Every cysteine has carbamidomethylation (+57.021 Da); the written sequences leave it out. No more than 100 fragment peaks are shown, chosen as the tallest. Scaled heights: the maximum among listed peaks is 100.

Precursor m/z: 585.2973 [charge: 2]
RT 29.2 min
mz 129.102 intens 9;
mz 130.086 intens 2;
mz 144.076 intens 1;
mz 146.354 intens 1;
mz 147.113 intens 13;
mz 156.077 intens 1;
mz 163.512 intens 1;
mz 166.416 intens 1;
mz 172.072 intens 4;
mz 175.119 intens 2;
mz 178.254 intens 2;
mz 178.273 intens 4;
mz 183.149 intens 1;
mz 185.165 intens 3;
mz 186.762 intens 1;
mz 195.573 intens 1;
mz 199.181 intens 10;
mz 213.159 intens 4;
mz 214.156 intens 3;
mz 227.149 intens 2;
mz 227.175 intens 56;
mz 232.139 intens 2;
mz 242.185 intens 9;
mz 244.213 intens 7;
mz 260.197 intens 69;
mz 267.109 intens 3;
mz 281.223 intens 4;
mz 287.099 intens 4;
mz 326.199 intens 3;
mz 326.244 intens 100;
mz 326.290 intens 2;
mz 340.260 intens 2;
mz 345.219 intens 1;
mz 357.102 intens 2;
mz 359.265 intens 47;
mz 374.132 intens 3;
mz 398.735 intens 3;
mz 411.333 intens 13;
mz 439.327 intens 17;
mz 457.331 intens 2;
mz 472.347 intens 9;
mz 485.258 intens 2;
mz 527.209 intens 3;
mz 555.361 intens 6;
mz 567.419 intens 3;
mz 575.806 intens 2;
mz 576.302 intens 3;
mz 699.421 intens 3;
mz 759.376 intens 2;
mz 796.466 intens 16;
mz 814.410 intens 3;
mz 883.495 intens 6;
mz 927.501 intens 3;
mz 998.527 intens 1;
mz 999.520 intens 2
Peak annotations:
175.119  y1 +R
232.139  y2 +G
345.219  y3 +I
555.361  y5 +PI
699.421  y7 +GS
796.466  y8 +P
398.735  y8++
883.495  y9 +S
998.527  y10 +D
172.072  b2 +NG
287.099  b3 +D
374.132  b4 +S
357.102  b4-NH3
144.076  a2
576.302  precursor-H2O++
Peptide: NGDSPGSPIIGR
Confidence: probable, 90%
Mods: none | Chemical formula: C48H80N16O18 | Calculated monoisotopic mass: 1168.5836 Da | Precursor error: -3.1 ppm | Explained intensity: 12% | Backbone bonds with an ion: 8 of 11 | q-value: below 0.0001 | Protein match: Cubilin (Cubn, Q9JLB4) | Location: 2751-2762 | Species: Mus musculus | Measured neutral mass: 1168.580 Da

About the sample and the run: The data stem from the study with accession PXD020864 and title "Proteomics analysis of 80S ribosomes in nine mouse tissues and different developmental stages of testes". Sample organism: Mus musculus. The sample: material: kidney; time: adult; extract: 80S ribosome (monosome) proteins. Proteolysis: trypsin. Fragmentation was carried out by HCD, with Orbitrap Fusion Lumos as the instrument.